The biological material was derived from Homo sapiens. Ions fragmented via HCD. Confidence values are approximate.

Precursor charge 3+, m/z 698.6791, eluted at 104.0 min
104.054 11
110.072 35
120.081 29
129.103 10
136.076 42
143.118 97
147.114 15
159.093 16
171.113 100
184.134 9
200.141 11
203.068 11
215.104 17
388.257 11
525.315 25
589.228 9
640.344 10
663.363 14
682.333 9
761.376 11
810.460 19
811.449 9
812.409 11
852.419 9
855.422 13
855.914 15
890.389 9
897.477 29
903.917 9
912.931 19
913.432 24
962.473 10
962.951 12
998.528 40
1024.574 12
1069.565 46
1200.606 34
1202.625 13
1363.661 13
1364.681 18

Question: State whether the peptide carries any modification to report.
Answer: No reportable modification.

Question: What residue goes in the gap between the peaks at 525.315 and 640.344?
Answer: Gap of 115.029 observed, consistent with residue mass 115.027 for aspartate (D).

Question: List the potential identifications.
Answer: VAVDSTGTYMATSGLDHQLK
P(correct): 99%
Competing matches: none in contention

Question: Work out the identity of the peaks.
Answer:
- 104.054: imm M
- 110.072: imm H
- 129.103: y1-H2O+
- 136.076: imm Y
- 143.118: a2+
- 147.114: y1+
- 171.113: b2+
- 203.068: internal DS
- 215.104: internal VD
- 388.257: y3+
- 525.315: y4+
- 640.344: y5+
- 682.333: y12++
- 761.376: y14++
- 810.460: y7+
- 855.422: y16++
- 897.477: y8+
- 903.917: y17-H2O++
- 912.931: y17++
- 913.432: y17++ iso1
- 962.473: y18++
- 998.528: y9+
- 1069.565: y10+
- 1200.606: y11+
- 1363.661: y12+

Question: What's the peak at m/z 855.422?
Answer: m/z 855.422: y16++, the last 16 residues (STGTYMATSGLDHQLK), charge 2+.

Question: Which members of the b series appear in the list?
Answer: b2.